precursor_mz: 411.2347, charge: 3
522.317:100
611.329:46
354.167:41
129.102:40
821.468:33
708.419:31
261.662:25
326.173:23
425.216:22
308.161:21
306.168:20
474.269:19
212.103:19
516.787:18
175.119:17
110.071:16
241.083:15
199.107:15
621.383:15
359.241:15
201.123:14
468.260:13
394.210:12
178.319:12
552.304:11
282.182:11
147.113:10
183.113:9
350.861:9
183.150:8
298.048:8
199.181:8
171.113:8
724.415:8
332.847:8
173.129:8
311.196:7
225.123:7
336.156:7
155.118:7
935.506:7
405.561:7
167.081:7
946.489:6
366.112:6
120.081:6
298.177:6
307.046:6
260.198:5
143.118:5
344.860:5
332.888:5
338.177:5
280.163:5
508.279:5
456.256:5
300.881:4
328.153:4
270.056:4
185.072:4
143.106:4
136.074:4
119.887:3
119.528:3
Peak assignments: 175.119 -> y1 +R, 359.241 -> y3 +LA, 474.269 -> y4 +D, 611.329 -> y5 +H, 306.168 -> y5^2, 724.415 -> y6 +L, 821.468 -> y7 +P, 935.506 -> y8 +N, 468.260 -> y8^2, 516.787 -> y9^2 +P, 344.860 -> y9^3, 552.304 -> y10^2 +A, 621.383 -> b6, 456.256 -> y4-18, 183.113 -> b2-17, 280.163 -> b3-17, 394.210 -> b4-17, 405.561 -> p-17^3, 110.071 -> Imm-H
Candidate: KAPNPLHDLAR
Est. probability: 0.99
Modified residues: none
Monoisotopic mass: 1230.6833 Da
Error: -0.8 ppm
Explained intensity: 33%
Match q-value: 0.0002
Measured neutral mass: 1230.682 Da
Residues whose order the peaks leave open: L9-A10

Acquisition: Species listed for the study: Yarrowia lipolytica and Rhodotorula toruloides. Sample conditions: strain: IFO0880; material: cells; method: label-free data-dependent acquisition, Orbitrap Fusion Lumos. Digestion protease: trypsin. MS/MS fragmentation: HCD.